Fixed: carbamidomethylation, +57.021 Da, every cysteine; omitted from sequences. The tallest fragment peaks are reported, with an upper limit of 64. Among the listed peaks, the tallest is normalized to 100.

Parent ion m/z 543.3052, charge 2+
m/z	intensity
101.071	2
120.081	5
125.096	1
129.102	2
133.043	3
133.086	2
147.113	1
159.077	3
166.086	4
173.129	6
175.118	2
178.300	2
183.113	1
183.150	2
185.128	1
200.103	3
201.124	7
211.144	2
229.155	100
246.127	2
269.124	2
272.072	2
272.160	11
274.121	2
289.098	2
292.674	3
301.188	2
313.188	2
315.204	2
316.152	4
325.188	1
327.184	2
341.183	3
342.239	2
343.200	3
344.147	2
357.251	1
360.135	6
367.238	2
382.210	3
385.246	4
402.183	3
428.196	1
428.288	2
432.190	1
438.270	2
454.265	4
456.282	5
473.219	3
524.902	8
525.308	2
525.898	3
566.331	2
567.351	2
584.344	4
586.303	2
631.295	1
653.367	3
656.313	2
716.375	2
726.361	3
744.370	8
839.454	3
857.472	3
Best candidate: TGILAQCLPL (almost certain, 99%)
Modifications: only the fixed ones
Calculated mass: 1084.5951 Da
Precursor error: +0.7 ppm
Bonds covered: 7 of 9
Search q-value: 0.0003
Measured neutral mass: 1084.596 Da
Order not fixed by the main ion series: T1-G2, P9-L10
Fragment annotation: 101.071 is imm Q | 133.043 is imm C(cam) | 159.077 is b2 | 185.128 is internal LA | 200.103 is internal AQ | 211.144 is y2-18 | 229.155 is y2 | 246.127 is internal CL-28 | 272.160 is b3 | 274.121 is internal CL | 289.098 is internal QC | 313.188 is internal LAQ | 342.239 is y3 | 357.251 is a4 | 360.135 is internal AQC | 367.238 is b4-18 | 385.246 is b4 | 402.183 is internal QCL | 428.288 is a5 | 438.270 is b5-18 | 456.282 is b5 | 473.219 is internal LAQC | 566.331 is b6-18 | 584.344 is b6 | 716.375 is a7 | 726.361 is b7-18 | 744.370 is b7 | 839.454 is b8-18

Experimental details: organism=Homo sapiens. Recorded for this sample: material: sperm; extract: acid-extracted protamines, gel bands of protamine 1 and 2. Proteolytic enzyme: trypsin. The instrument in this experiment was Orbitrap Fusion Lumos.